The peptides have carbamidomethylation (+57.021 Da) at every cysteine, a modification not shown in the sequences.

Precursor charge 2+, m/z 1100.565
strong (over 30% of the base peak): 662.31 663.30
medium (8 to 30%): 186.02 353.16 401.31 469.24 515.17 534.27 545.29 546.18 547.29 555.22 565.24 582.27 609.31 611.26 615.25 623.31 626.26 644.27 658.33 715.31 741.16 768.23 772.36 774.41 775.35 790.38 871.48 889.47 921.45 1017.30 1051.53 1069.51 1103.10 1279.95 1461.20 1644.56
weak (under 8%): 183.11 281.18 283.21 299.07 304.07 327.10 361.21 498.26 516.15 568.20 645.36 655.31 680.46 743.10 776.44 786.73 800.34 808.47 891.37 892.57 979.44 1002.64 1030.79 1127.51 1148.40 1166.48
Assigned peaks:
565.24 y5
662.31 y6 +P
775.35 y7 +I
1051.53 y9 +FE
1166.48 y10 +D
800.34 y14^2+
299.07 b3 +KAV
515.17 b5 +TD
715.31 b7 +SL
772.36 b8 +G
871.48 b9 +V
644.27 y6-18
1148.40 y10-18
183.11 b2-17
281.18 b3-18
498.26 b5-17
663.30 y6 isotope
Peptide call: KAVTDSLGVYDFEIPPGTYK - 99%
Modified residues: none
Elemental formula: C102H154N22O32
Monoisotopic mass: 2199.1100 Da
Share of listed intensity explained: 39%
Source protein: Cna B-type (Tery_3498, Q10YT6)
Protein's organism: Trichodesmium erythraeum
Neutral mass: 2199.115 Da
Order taken from the database: K1-V3, T4-D5, F12-E13, P16-K20

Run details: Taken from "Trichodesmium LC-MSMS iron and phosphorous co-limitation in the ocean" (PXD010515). The sample derives from Trichodesmium erythraeum IMS101. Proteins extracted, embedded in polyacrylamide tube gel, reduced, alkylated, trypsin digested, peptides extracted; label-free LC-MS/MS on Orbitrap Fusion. Conditions of this sample: strain: IMS101. Digestion of the proteins employed trypsin. Spectra were acquired on Orbitrap Fusion. The fragment scans are low resolution (about ±0.5 m/z).